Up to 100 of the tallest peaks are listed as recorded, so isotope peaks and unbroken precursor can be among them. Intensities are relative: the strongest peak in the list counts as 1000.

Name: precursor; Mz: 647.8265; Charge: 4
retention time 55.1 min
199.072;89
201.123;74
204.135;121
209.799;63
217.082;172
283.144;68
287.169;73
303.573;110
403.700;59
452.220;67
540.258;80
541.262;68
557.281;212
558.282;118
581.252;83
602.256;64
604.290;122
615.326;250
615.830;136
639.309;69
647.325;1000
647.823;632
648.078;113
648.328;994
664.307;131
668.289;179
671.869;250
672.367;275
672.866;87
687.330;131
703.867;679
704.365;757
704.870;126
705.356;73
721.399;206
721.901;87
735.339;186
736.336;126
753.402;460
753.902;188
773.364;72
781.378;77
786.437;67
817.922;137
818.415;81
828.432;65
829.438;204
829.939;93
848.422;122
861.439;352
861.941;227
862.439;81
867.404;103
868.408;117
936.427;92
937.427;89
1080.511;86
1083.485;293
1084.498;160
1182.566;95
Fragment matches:
- y2 +GK, 204.14
- y4 +TM[+15.9949], 452.22
- y5 +E, 581.25
- y6 +S, 668.29
- y7 +L, 781.38
- y10 +PTT, 1080.51
- y13^2 +LGR, 703.87
- y14^2 +V, 753.40
- y15^2 +E, 817.92
- y16^2 +S, 861.44
- b4, 557.28
- b5 +F, 704.37
- b6 +Y, 867.40
- b8 +SE, 1083.49
- b9 +V, 1182.57
- y3-64, 287.17
- y6-64, 604.29
- y13-64^2, 671.87
- y14-64^2, 721.40
- y16-64^2, 829.44
- b4-17, 540.26
- b5-17, 687.33
- b7-18, 936.43
- b10-18^2, 639.31
- p^4, 647.82
- internal SE-18, 199.07
- internal LS, 201.12
- internal SE, 217.08
- b4 M+1, 558.28
- p^4 M+1, 648.08
- y13-64^2 M+1, 672.37
- y13-64^2 M+2, 672.87
- y14-64^2 M+1, 721.90
- y14^2 M+1, 753.90
- y16-64^2 M+1, 829.94
- y16^2 M+1, 861.94
- y16^2 M+2, 862.44
- b7-18 M+1, 937.43
- b8 M+1, 1084.50
What it could be:
  KWNQFYSEVLGRPTTLSETM[+15.9949]GK (confidence 99%)
PTMs: oxidation on M20 | Elemental formula: C115H178N30O36S | Precursor error: +1.1 ppm | Backbone bonds with an ion: 12 of 21 | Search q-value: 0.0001 | Precursor neutral mass: 2587.277 Da | Residues the ladder does not order: K1-Q4, L10-R12, P13-T15, T19-M20, G21-K22

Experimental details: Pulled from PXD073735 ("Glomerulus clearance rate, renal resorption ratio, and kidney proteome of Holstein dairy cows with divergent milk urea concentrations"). The material is from Bos taurus. Sample details: strain: German Holstein; material: kidney cortex and medulla; medium: total mixed ration, 15% crude protein. The peptides result from digestion with trypsin. Instrument: Q Exactive HF.